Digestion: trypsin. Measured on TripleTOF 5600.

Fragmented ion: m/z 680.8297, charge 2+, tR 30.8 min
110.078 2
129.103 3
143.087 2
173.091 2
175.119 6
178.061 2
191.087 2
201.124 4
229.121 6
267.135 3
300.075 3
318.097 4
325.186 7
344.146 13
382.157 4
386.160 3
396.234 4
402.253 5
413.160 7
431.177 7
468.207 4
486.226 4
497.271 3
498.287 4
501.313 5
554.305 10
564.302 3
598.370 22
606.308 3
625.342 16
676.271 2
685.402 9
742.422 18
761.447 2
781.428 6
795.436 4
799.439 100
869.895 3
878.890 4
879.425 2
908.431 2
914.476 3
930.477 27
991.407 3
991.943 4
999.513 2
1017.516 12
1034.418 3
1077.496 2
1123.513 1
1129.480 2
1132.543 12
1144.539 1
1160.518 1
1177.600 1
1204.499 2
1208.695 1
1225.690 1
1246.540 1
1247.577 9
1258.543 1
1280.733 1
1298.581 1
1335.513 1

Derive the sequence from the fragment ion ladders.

Precursor at m/z 680.8297 and 2+, hence neutral mass 1359.645 Da.

y series, reading in from the C-terminus, initial value water plus a proton (19.018):
y1 175.119: +156.101 = R
y3 402.253: +227.134 = a gap, perhaps A + R, or L/I + N, or Q + V
y4 501.313: +99.060 = V
y5 598.370: +97.057 = P
y6 685.402: +87.032 = S
y7 742.422: +57.020 = G
y8 799.439: +57.017 = G
y9 930.477: +131.038 = M
y10 1017.516: +87.039 = S
y11 1132.543: +115.027 = D
y12 1247.577: +115.034 = D
Remainder from the last y ion to MH+: 113.08 = L/I

For the b series, read from the N-terminus and start from a proton (1.007):
b2 229.121: +228.114 = a gap, perhaps D + L/I, or E + V
b3 344.146: +115.025 = D
b4 431.177: +87.031 = S
b(n) 676.271: +245.094 = a gap, perhaps M + N

What the steps support is LDDSMGGSPV<227.134>R; they leave the rest open. Leu and Ile weigh the same, so both are written L.

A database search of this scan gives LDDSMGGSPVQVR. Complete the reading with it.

Gap 227.134 -> QV (227.127)
Total: 1359.645 Da calculated, 1359.645 Da from the precursor.

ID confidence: 99%
Ion assignments:
175.119	y1
201.124	a2
229.121	b2
325.186	int. PVQ
344.146	b3
402.253	y3
413.160	b4-H2O
431.177	b4
501.313	y4
598.370	y5
676.271	b7
685.402	y6
742.422	y7
781.428	y8-H2O
799.439	y8
930.477	y9
999.513	y10-H2O
1017.516	y10
1132.543	y11
1247.577	y12